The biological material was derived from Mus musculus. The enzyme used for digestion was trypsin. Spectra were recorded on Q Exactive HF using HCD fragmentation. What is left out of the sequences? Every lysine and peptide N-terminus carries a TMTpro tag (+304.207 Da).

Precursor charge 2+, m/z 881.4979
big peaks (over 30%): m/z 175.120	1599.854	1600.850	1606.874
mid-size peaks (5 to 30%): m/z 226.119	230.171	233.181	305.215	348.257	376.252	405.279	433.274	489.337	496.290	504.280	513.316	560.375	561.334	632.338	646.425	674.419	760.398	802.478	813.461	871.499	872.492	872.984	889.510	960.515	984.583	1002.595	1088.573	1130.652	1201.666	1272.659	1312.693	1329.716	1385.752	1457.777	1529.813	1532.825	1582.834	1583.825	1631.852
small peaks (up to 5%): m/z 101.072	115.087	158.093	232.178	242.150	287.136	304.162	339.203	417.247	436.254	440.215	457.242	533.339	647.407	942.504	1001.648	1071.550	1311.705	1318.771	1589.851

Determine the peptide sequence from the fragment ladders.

Precursor m/z 881.4979 at 2+ works out to 1760.981 Da neutral mass.

y ladder from the C-terminus, baseline water + proton = 19.018:
y1 175.120: +156.102 = R
y2 304.162: +129.042 = E
y3 417.247: +113.085 = L/I
y4 504.280: +87.033 = S
y5 632.338: +128.058 = Q
y6 760.398: +128.060 = Q
y8 960.515: +200.117 = a gap, perhaps L/I + S, or T + V
y9 1088.573: +128.058 = Q
y10 1201.666: +113.093 = L/I
y11 1329.716: +128.050 = Q
Taking the last y ion from MH+ leaves 432.27 = Q with the terminal +304.21

From the N-terminus, the b series, with one proton (1.007) as its origin:
b1 433.274: +432.267 = Q with the terminal +304.21
b2 561.334: +128.060 = Q
b3 674.419: +113.085 = L/I
b4 802.478: +128.059 = Q
b5 889.510: +87.032 = S
b6 1002.595: +113.085 = L/I
b7 1130.652: +128.057 = Q

The peptide that matches is QQIQSIQQSIER, with a calculated mass of 1760.971 Da. Note that the steps do not separate L from I.

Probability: 99%
Assigned peaks:
- y1 +R, 175.12
- y2 +E, 304.16
- y3 +I, 417.25
- y4 +S, 504.28
- y5 +Q, 632.34
- y6 +Q, 760.40
- y8 +SI, 960.52
- y9 +Q, 1088.57
- y10 +I, 1201.67
- y11 +Q, 1329.72
- b1 +Q, 433.27
- b2 +Q, 561.33
- b3 +I, 674.42
- b4 +Q, 802.48
- b5 +S, 889.51
- b6 +I, 1002.60
- b7 +Q, 1130.65
- y1-NH3, 158.09
- y2-NH3, 287.14
- y8-H2O, 942.50
- y9-NH3, 1071.55
- y11-H2O, 1311.71
- y11-NH3, 1312.69
- b5-H2O, 871.50
- b6-H2O, 984.58
- a1, 405.28
- a2, 533.34
- a3, 646.43
- precursor-H2O++, 872.49
- precursor-NH3++, 872.98
- int. QI, 242.15
- int. QIQS, 457.24
- imm. Q, 101.07
- whole tag, 305.22